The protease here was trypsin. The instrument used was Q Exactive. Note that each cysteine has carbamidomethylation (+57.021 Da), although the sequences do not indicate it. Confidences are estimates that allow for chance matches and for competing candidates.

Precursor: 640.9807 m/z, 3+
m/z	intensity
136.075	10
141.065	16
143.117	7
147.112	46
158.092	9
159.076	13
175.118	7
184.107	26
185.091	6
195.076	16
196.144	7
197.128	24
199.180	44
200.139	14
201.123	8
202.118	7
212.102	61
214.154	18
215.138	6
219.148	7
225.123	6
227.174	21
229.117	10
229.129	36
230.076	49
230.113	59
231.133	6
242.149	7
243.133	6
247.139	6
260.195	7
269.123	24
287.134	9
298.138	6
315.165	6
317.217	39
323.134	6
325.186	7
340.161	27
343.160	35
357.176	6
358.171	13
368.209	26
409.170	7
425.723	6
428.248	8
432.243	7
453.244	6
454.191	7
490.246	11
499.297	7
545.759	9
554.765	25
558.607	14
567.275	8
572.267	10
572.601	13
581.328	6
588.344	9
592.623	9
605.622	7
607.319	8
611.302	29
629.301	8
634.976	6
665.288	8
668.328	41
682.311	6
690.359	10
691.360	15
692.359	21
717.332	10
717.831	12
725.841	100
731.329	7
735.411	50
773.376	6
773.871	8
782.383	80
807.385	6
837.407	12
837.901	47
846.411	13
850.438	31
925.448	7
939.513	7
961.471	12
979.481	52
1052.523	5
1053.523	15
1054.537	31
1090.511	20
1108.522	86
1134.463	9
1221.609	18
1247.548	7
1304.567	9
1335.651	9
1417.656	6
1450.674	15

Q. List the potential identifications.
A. AGTQIDNIEEDFRDGLK
Confidence: near certain, 99%

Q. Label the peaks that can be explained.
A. 725.841: y12++, 1108.522: y9, 782.383: y13++, 212.102: b3-H2O, 230.113: b3, 979.481: y8, 735.411: y6, 230.076: int DN, 837.901: y14-NH3++, 147.112: y1, 668.328: y11++, 317.217: y3, 343.160: int IDN, 850.438: y7, 611.302: y10++, 340.161: b4-H2O, 368.209: y6++, 554.765: y9++, 269.123: int GTQ-H2O, 1090.511: y9-H2O, 214.154: int QI-CO, 1221.609: y10, 141.065: int GT-H2O, 1450.674: y12, 846.411: y14++, 159.076: int GT, 358.171: b4, 717.831: y12-NH3++ M+1, 837.407: y14-H2O++, 961.471: y8-H2O, 490.246: y8++, 717.332: y12-NH3++, 229.117: int ID, 588.344: y5, 287.134: int GTQ, 1335.651: y11, 545.759: y9-H2O++, 201.123: int ID-CO, 773.871: y13-NH3++, 925.448: y16++, 202.118: a3, 242.149: int QI, 432.243: y4, 260.195: y2, 773.376: y13-H2O++, 425.723: y7++, 243.133: int IE, 453.244: b5-H2O, 225.123: int IE-H2O, 357.176: int QID, 682.311: b7-H2O, 215.138: int IE-CO, 634.976: precursor-H2O+++

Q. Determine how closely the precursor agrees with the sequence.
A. Error in ppm: -1.2 (calculated m/z 640.9814).